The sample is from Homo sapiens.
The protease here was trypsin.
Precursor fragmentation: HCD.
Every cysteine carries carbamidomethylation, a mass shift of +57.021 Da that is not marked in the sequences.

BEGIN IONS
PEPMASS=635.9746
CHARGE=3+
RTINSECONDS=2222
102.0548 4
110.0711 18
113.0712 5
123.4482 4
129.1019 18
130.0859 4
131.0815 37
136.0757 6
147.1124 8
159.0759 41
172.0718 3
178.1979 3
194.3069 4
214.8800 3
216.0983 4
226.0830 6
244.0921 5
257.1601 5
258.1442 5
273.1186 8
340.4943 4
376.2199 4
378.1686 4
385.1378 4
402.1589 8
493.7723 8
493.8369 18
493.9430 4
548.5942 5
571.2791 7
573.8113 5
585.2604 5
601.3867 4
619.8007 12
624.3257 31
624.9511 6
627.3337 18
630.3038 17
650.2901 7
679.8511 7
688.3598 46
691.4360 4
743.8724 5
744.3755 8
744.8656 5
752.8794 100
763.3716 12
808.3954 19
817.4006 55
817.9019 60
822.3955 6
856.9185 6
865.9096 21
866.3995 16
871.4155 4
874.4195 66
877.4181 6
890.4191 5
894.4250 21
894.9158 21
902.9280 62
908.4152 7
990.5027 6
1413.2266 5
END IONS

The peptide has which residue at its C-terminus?
The residue is lysine (K).

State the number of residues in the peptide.
Residues: 16.

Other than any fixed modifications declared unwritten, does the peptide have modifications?
No, none to report.

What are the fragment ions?
102.0548 is immonium E, 129.1019 is y1-H2O, 130.0859 is y1-NH3, 131.0815 is a2, 147.1124 is y1, 159.0759 is b2, 172.0718 is internal GN, 216.0983 is internal NE-CO, 226.0830 is internal NE-H2O, 244.0921 is internal NE, 257.1601 is y2-H2O, 258.1442 is y2-NH3, 273.1186 is b3, 376.2199 is y3, 385.1378 is b4-NH3, 402.1589 is b4, 573.8113 is y9^2, 619.8007 is b11-H2O^2, 624.3257 is y10^2, 630.3038 is prec-NH3^3, 650.2901 is y5, 679.8511 is y11-NH3^2, 688.3598 is y11^2, 743.8724 is y12-H2O^2, 744.3755 is y12-H2O^2+i, 752.8794 is y12^2, 763.3716 is y6, 808.3954 is y13-H2O^2, 817.4006 is y13^2, 817.9019 is y13^2+i, 865.9096 is y14-NH3^2, 874.4195 is y14^2, 877.4181 is y7, 894.4250 is y15-NH3^2, 902.9280 is y15^2, 990.5027 is y8

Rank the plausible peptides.
- TGNEEQTRINLNCTQK | 99%

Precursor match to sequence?
With a calculated m/z of 635.9743, the error comes to +0.5 ppm.

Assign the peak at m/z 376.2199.
Peak m/z 376.2199 -> y3: the last 3 residues (TQK), charge 1+.

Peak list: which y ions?
y1, y3, y5, y6, y7, y8, y9, y10, y11, y12, y13, y14 and y15.

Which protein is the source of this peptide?
NIF3-like protein 1 (NIF3L1, Q9GZT8), residues 201 to 216.